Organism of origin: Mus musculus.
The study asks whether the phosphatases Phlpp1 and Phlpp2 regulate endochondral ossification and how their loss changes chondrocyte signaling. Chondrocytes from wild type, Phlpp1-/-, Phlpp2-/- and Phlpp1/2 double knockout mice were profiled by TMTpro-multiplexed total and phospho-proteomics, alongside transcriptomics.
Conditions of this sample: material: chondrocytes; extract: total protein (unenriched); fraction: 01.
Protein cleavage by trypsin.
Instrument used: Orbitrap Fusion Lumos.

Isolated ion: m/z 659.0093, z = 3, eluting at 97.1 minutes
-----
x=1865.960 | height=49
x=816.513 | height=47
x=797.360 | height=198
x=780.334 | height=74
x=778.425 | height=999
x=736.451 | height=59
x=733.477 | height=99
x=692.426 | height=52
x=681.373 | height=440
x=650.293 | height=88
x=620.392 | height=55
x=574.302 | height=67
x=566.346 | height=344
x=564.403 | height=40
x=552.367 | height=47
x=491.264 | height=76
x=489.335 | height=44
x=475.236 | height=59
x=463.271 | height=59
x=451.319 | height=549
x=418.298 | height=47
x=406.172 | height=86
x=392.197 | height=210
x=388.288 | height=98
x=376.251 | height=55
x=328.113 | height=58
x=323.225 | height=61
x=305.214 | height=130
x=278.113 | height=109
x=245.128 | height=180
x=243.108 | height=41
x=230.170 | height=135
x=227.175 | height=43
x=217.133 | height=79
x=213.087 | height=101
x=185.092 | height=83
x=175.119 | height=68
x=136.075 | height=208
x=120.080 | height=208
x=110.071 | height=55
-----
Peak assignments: 451.319 [y1], 566.346 [y2], 681.373 [y3], 778.425 [y4], 278.113 [b2], 406.172 [b3], 650.293 [b5], 797.360 [b6], 780.334 [b6-17], 185.092 [int PD-28], 213.087 [int PD], 217.133 [int PF-28], 243.108 [int NQ], 245.128 [int PF], 328.113 [int PDD], 392.197 [int PFF], 491.264 [int PFFV], 120.080 [F immonium], 136.075 [Y immonium], 305.214 [cleaved tag]
ID: YNQPFFVTSLPDDK(tmtpro)
Confidence: very high
Mods: a TMTpro tag on K14; Chemical formula: C86[13C]7H136N18[15N]2O27; Error: +0.1 ppm; Bonds covered: 8 of 13; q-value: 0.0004; Measured neutral mass: 1974.006 Da; Residues the ladder does not order: Y1-N2, P4-F5, V7-L10